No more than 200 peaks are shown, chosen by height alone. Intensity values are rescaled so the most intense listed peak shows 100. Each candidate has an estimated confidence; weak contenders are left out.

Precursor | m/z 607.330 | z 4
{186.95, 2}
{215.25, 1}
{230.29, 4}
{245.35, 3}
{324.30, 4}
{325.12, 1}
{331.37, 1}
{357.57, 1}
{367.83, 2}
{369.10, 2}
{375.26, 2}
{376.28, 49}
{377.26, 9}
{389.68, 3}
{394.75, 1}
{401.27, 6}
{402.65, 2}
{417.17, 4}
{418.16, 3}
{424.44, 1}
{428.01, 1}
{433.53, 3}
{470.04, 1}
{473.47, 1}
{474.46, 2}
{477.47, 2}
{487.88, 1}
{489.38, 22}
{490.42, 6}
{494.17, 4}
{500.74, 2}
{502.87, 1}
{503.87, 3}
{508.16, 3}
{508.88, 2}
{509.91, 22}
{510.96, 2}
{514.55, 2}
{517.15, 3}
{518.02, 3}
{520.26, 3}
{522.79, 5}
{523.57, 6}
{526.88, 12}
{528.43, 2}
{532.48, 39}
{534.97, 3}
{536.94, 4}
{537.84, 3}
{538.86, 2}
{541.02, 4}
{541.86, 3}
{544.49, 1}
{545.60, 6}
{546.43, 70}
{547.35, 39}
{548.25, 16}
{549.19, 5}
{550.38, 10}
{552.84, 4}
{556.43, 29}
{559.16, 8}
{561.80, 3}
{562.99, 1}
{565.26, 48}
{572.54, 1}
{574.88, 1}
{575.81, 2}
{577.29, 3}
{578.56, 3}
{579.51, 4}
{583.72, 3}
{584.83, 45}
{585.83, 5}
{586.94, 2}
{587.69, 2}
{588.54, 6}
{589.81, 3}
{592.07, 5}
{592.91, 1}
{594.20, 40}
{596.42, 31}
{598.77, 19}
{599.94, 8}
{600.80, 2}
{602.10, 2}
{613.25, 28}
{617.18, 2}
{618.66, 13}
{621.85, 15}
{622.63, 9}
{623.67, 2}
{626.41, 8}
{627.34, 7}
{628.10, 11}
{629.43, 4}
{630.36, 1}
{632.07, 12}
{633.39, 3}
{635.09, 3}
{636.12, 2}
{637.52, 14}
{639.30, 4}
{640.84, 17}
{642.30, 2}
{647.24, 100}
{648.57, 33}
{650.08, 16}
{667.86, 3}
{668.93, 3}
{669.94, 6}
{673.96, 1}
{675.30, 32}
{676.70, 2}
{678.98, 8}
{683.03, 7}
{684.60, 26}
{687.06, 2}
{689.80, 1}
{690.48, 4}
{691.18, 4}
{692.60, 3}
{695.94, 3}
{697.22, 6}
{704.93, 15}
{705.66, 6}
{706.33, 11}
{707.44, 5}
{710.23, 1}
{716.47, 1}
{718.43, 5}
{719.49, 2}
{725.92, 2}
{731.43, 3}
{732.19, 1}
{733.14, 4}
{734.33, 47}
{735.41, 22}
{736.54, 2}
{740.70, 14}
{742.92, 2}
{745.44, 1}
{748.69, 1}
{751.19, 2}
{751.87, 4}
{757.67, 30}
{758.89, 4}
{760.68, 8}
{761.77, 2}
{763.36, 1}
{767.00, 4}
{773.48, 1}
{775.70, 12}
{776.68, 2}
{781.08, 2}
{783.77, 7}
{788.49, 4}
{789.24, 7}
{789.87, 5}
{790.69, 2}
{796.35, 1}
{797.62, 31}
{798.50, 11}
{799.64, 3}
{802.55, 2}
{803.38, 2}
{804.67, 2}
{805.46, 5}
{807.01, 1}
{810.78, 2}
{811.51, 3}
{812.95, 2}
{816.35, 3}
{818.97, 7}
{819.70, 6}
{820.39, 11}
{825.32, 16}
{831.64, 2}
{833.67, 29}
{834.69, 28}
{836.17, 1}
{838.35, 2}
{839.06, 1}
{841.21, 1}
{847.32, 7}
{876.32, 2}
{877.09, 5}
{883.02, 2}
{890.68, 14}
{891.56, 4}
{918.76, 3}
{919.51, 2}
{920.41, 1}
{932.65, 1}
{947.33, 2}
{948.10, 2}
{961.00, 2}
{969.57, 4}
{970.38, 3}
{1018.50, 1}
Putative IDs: {"[+229.1629]-GGGFGEVNALEIPSAITGIK[+229.1629] plus a calcium ion in place of two protons (+37.947 Da), site not determined": "90%"}
Protein: Trehalase (PAPYR_6111, A0ABQ8UFV5); Location: 645-664
Assignments: y4 = 647.24, y3 = 546.43, y1 = 376.28, b6 = 734.33, y10^2 = 648.57, y13^2 = 797.62, b9^2 = 509.91, y2 = 489.38, b6 isotope = 735.41, b11-H2O^2 = 640.84, b11^2 = 650.08, y11^2 = 704.93, b16^2 = 890.68, y12^2 = 740.70, b12^2 = 706.33, y1 isotope = 377.26, b3 = 401.27, y2 isotope = 490.42

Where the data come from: Source organism: Paratrimastix pyriformis. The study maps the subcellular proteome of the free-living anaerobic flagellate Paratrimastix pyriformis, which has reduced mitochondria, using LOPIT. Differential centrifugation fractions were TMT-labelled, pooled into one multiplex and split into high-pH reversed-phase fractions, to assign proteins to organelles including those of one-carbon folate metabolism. Sample details: material: cells; tmt channels: differential centrifugation subcellular fractions (LOPIT). Proteolysis: trypsin. Mass spectrometer: Orbitrap Fusion. Fragmentation method: CID. Fragment tolerance: 0.5 m/z.